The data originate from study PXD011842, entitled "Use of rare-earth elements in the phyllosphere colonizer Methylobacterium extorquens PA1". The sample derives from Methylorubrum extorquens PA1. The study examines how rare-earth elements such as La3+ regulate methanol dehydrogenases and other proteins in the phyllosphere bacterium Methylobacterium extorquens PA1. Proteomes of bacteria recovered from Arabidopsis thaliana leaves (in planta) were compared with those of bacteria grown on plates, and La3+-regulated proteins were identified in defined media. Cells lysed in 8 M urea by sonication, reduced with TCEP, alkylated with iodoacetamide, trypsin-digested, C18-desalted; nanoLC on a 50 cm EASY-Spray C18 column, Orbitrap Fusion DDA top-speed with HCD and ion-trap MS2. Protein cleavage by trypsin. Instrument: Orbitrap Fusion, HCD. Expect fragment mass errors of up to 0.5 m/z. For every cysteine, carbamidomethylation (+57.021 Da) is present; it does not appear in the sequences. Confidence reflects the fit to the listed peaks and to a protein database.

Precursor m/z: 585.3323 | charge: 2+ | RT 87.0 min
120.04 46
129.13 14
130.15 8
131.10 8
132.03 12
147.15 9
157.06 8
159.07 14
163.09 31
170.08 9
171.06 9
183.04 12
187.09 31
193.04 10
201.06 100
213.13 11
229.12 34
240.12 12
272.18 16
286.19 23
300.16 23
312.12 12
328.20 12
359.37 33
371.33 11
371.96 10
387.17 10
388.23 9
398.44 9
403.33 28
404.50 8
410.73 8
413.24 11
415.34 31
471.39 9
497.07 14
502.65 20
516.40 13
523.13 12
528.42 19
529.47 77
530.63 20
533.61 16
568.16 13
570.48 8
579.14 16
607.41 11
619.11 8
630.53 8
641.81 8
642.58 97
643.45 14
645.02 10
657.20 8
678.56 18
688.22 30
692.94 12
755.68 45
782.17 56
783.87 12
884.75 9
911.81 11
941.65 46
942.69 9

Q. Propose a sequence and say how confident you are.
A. DIGEILGLSPR (0.99)

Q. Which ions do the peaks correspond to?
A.
ion	m/z
y_2	272.18
y_3	359.37
y_5	529.47
y_6	642.58
y_7	755.68
y_8	884.75
y_9	941.65
y_9 2+	471.39
b_2	229.12
b_3	286.19
b_4	415.34
b_5	528.42
y_5 13C	530.63
y_6 13C	643.45
y_9 13C	942.69

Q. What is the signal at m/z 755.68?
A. m/z 755.68 is assigned as y_7, that is, the last 7 residues (ILGLSPR), charge 1+.

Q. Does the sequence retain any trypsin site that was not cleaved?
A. None present.

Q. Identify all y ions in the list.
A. y2, y3, y5, y6, y7, y8 and y9.

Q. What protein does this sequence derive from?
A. Response regulator (KEC54_18615, A0AAX3WAL0), residues 257 to 267 (not unique: other genes encoding it, 2).